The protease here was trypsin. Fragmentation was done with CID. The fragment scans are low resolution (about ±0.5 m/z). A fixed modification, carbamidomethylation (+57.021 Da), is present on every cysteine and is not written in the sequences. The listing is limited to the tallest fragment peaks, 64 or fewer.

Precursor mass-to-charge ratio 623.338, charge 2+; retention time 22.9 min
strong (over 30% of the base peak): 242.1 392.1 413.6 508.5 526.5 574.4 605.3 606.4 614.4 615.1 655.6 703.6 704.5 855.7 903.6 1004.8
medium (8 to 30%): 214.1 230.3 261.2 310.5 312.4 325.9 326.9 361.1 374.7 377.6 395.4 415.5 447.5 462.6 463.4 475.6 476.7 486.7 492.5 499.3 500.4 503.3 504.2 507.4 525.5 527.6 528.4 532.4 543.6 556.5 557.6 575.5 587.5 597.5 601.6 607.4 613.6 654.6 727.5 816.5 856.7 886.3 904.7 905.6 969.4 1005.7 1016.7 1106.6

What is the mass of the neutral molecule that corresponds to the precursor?
Applying (m/z − 1.00728) × 2 yields 1244.661 Da.

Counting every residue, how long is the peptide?
It contains 11 residues.

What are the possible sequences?
QLTSLEAEINK (99%)

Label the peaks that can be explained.
ion	m/z
a2	214.1
b2	242.1
y2	261.2
y4	503.3
y4 M+1	504.2
b5-H2O	525.5
b5	543.6
y5	574.4
y5 M+1	575.5
parent-H2O++	614.4
b6-H2O	654.6
y6	703.6
y6 M+1	704.5
y7	816.5
y8	903.6
y8 M+1	904.7
y9	1004.8
y9 M+1	1005.7

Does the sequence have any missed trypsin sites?
No, none.